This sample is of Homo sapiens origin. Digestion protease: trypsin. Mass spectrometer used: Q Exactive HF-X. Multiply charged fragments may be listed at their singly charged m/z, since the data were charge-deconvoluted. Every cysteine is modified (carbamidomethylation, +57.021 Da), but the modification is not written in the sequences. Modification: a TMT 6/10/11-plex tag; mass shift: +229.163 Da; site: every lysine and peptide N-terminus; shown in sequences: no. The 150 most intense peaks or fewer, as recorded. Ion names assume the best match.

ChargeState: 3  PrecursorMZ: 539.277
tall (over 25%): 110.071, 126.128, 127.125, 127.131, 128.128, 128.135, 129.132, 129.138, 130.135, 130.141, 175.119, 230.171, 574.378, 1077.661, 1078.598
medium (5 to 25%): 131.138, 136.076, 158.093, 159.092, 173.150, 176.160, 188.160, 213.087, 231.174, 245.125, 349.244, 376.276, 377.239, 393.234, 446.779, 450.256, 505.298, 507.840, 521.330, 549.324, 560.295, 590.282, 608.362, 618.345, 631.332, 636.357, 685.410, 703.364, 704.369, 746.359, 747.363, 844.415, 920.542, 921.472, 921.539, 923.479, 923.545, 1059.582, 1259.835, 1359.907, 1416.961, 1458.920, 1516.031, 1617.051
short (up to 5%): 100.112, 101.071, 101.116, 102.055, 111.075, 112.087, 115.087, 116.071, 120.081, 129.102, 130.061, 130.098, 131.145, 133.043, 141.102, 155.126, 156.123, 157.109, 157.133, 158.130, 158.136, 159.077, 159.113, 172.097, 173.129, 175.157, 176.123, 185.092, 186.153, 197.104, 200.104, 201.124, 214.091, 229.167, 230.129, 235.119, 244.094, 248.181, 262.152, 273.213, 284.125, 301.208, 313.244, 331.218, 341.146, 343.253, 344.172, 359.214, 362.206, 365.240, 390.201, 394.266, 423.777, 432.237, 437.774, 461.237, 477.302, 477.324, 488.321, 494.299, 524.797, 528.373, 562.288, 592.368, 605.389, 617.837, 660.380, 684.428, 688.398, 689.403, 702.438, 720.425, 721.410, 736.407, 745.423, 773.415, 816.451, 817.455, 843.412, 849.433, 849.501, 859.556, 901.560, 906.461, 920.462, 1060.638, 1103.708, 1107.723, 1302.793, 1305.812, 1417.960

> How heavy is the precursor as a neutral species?
Take the m/z, subtract 1.00728, multiply what remains by 3, and you get 1614.809 Da.

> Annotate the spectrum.
175.12 y1, 432.24 y3, 560.30 y5, 631.33 y6, 746.36 y7, 843.41 y8, 393.23 b1, 450.26 b2, 549.32 b3, 636.36 b4, 773.42 b5, 157.11 y1-H2O, 158.09 y1-NH3, 344.17 y2-NH3, 618.35 b4-H2O, 365.24 a1, 521.33 a3, 608.36 a4, 745.42 a5, 200.10 int(AGA), 244.09 int(DAG), 284.13 int(PDA), 341.15 int(PDAG), 110.07 immonium H, 112.09 immonium R-NH3, 136.08 immonium Y, 159.09 immonium W, 230.17 tag ion, 126.13 reporter, 127.13 reporter, 127.13 reporter, 128.13 reporter, 128.14 reporter, 129.13 reporter, 129.14 reporter, 130.14 reporter, 130.14 reporter, 131.14 reporter, 131.15 reporter, 111.08 immonium H isotope, 176.12 y1 isotope, 231.17 tag ion isotope

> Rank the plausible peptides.
* YGVSHPDAGAAWR 99%

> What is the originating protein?
Alpha-N-acetylglucosaminidase (NAGLU, P54802), residues 483 to 495.

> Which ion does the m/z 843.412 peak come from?
m/z 843.412 represents y8, namely the last 8 residues (PDAGAAWR), charge 1+.